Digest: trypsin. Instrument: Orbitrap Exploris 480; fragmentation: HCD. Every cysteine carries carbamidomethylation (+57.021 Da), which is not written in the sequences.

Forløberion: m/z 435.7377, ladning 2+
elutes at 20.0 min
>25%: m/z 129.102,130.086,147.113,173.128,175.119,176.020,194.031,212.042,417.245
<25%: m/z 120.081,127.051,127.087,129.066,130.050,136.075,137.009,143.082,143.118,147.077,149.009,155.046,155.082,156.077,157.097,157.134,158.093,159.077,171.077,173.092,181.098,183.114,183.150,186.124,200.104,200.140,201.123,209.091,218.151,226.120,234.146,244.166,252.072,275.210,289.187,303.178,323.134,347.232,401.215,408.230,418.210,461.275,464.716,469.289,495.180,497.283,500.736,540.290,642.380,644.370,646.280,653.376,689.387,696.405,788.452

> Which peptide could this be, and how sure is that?
1. EPNIGAAAK [0.99]

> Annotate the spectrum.
ion	m/z
y1	147.113
y2	218.151
y3	289.187
y5	417.245
y7	644.370
y1-H2O	129.102
y1-NH3	130.086
y2-H2O	200.140
y2-NH3	201.123
b2-H2O	209.091
b3-H2O	323.134